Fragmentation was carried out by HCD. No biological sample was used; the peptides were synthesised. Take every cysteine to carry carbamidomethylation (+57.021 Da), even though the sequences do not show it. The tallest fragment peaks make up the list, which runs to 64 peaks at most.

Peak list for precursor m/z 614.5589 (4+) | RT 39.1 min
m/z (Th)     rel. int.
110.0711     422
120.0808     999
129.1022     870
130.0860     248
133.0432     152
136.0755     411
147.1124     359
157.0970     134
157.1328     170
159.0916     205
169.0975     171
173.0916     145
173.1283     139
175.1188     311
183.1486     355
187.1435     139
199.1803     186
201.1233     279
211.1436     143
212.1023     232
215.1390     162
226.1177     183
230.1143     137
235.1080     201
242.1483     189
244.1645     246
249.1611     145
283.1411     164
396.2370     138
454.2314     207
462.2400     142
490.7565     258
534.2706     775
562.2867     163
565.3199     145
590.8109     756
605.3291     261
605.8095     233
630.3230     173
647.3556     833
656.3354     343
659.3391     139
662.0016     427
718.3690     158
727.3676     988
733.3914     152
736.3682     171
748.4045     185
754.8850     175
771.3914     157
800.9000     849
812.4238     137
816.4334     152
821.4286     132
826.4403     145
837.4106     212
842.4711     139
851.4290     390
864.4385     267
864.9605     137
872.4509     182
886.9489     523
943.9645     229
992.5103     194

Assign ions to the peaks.
175.1188 = y1 | 630.3230 = y6 | 462.2400 = y8++ | 490.7565 = y9++ | 534.2706 = y10++ | 590.8109 = y11++ | 647.3556 = y12++ | 727.3676 = y13++ | 800.9000 = y14++ | 851.4290 = y15++ | 886.9489 = y16++ | 943.9645 = y17++ | 992.5103 = y18++ | 662.0016 = y18+++ | 718.3690 = y13-H2O++ | 454.2314 = b4-H2O | 736.3682 = b7-H2O | 837.4106 = b8-H2O | 230.1143 = a2 | 173.0916 = int AT | 173.1283 = int IS-CO | 183.1486 = int LP-CO | 187.1435 = int TL-CO | 201.1233 = int IS | 211.1436 = int LP | 212.1023 = int PN | 215.1390 = int TL | 283.1411 = int PNA | 110.0711 = imm H | 120.0808 = imm F | 133.0432 = imm C(cam)

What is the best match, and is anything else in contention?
{"QETLPNATFCLISGHRPEAASR": "very high"}

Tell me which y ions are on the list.
y1, y6, y8, y9, y10, y11, y12, y13, y14, y15, y16, y17 and y18.

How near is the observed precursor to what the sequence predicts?
The theoretical value, m/z 614.5591, yields a relative error of -0.4 ppm.

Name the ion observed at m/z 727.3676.
m/z 727.3676 is y13++: the last 13 residues (CLISGHRPEAASR), charge 2+.